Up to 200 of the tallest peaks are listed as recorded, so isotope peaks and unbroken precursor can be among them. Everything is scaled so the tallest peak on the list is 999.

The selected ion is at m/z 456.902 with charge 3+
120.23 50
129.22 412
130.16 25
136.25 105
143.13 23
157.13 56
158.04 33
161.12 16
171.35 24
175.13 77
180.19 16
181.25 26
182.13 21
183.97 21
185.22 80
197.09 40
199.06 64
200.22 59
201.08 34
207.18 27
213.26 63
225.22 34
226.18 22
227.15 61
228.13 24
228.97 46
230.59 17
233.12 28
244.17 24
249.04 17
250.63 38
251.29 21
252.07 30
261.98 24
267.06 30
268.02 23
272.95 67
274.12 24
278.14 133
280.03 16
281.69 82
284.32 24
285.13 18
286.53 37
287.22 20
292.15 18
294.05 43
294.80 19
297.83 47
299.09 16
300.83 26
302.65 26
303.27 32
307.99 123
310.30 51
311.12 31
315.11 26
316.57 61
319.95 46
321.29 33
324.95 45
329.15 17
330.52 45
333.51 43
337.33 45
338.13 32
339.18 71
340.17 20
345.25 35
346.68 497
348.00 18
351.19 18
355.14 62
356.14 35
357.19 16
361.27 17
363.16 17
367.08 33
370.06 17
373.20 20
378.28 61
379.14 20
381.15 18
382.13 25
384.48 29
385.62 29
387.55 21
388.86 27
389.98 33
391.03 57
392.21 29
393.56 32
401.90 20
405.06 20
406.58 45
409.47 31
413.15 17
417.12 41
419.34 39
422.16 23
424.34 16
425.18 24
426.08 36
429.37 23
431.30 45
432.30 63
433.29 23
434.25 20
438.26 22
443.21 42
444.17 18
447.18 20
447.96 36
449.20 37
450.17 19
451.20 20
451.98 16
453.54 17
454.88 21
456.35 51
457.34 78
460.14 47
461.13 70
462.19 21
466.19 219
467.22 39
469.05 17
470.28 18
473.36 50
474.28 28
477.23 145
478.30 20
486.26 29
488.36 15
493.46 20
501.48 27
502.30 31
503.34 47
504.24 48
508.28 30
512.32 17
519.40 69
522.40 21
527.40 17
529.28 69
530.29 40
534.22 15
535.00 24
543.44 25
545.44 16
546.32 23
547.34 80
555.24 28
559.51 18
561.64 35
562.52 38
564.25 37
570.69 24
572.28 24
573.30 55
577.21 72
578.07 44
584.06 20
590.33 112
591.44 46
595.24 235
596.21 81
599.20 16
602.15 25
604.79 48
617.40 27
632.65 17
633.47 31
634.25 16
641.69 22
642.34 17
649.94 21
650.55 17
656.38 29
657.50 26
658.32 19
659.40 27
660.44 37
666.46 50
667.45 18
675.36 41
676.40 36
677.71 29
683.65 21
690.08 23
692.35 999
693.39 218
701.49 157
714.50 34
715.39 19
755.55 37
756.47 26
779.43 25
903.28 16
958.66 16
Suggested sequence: AKYNLSPEQYR, probability 99%
Calculated mass: 1367.6834 Da | Precursor neutral mass: 1367.684 Da | Order not fixed by the main ion series: A1-N4, Q9-Y10
Ion assignments:
| m/z | ion |
|---|---|
| 136.25 | immonium Y |
| 175.13 | y1+ |
| 346.68 | y5++ |
| 466.19 | y3+ |
| 467.22 | y3+ 13C |
| 477.23 | b4+ |
| 478.30 | b4+ 13C |
| 590.33 | b5+ |
| 591.44 | b5+ 13C |
| 595.24 | y4+ |
| 596.21 | y4+ 13C |
| 692.35 | y5+ |
| 693.39 | y5+ 13C |

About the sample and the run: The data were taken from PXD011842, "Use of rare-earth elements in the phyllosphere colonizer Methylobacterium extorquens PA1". Sample from Methylorubrum extorquens PA1. Conditions of this sample: strain: PA1; material: bacterial cells. enzyme=trypsin. MS instrument: Orbitrap Fusion | fragmentation: HCD. The fragment scans are low resolution (about ±0.5 m/z).